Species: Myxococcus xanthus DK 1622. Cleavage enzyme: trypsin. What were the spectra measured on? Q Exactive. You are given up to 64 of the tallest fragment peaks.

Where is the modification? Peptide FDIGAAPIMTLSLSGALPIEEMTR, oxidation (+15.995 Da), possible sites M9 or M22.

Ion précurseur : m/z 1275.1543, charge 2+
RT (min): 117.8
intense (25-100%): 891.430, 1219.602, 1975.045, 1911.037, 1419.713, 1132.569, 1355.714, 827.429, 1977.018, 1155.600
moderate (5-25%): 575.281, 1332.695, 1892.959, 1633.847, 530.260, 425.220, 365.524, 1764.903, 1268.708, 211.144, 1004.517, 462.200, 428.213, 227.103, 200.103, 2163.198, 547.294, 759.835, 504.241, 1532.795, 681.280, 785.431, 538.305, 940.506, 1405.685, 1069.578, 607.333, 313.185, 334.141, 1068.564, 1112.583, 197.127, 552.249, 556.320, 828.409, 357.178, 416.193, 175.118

Site assignment: M22 (FDIGAAPIMTLSLSGALPIEEM(+15.99)TR). The fragment evidence, y7 at 891.430, y11 at 1219.602 and y13 at 1419.713, agrees with M22 but not with M9.

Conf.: 0.99
Ion assignments: {"y7": 891.43, "y11": 1219.60, "y18": 1975.05, "y18-CH4SO": 1911.04, "y13": 1419.71, "y10": 1132.57, "y13-CH4SO": 1355.71, "y7-CH4SO": 827.43, "y11-CH4SO": 1155.60, "b6": 575.28, "y12": 1332.70, "y15": 1633.85, "y16": 1764.90, "internal PI": 211.14, "y8": 1004.52, "internal GAA": 200.10, "b5": 504.24, "y14": 1532.80, "y5": 681.28, "b8": 785.43, "y8-CH4SO": 940.51, "internal IGAA": 313.19, "y10-CH4SO": 1068.56, "b11-H2O": 1112.58, "y4": 552.25, "internal PIMTL": 556.32, "internal DIGA": 357.18, "y1": 175.12}